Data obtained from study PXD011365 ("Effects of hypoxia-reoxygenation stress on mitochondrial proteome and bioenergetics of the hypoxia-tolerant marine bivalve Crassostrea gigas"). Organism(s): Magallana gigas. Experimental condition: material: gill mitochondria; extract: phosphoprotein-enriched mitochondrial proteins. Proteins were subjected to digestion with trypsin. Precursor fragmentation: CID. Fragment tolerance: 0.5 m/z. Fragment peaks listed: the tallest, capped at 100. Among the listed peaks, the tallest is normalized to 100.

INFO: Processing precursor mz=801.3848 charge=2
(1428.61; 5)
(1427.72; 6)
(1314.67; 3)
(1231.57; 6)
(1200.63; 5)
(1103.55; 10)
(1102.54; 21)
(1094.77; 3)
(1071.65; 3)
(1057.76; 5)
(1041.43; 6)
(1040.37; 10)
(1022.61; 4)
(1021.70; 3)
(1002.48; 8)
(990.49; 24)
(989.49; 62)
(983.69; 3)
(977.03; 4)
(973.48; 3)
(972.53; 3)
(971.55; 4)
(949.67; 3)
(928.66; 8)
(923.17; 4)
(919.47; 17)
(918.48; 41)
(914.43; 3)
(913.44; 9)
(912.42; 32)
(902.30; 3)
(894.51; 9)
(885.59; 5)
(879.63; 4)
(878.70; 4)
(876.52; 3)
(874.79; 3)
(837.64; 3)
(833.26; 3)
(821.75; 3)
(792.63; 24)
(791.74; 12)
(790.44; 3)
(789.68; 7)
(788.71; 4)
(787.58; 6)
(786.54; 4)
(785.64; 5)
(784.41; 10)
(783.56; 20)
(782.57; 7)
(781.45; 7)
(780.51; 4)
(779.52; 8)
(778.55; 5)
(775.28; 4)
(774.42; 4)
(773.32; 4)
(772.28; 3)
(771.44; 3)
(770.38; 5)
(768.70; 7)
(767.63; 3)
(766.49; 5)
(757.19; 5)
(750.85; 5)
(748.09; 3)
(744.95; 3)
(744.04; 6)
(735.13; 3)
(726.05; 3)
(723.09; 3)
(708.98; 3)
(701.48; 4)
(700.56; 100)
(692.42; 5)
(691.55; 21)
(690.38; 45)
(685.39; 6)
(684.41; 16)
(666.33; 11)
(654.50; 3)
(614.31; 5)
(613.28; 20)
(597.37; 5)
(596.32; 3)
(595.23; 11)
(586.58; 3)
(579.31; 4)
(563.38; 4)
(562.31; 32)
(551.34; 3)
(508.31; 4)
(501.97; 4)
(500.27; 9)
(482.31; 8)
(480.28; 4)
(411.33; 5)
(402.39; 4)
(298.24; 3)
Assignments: y3 (402.39), y4 (562.31), y5 (690.38), y7 (918.48), y8 (989.49), y9 (1102.54), y10 (1231.57), y12++ (700.56), b5 (500.27), b6 (613.28), b7 (684.41), b9 (912.42), b10 (1040.37), b11 (1200.63), b12 (1314.67), b13 (1427.72), y8-H2O (971.55), b6-H2O (595.23), b7-H2O (666.33), b8-H2O (781.45), b9-H2O (894.51), prec-H2O++ (792.63), y4 M+1 (563.38), b6 M+1 (614.31), b7 M+1 (685.39), y5 M+1 (691.55), b9 M+1 (913.44), y7 M+1 (919.47), y8 M+1 (990.49), b10 M+1 (1041.43), y9 M+1 (1103.55), b13 M+1 (1428.61)
Potential peptides:
- DSPAEIADIQC(cam)NIR, very strong, 99%
Modifications: carbamidomethylation on C11 | Molecular formula: C65H108N20O25S | Share of listed intensity explained: 65% | Cleavages seen: 10 of 13 | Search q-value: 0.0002 | Source protein: Peroxisomal trans-2-enoyl-CoA reductase (A0A8W8MZC4) | Residues: 70-83 | Species: Magallana gigas | Measured neutral mass: 1600.755 Da | Residues the ladder does not order: D1-S2, P3-A4, D8-I9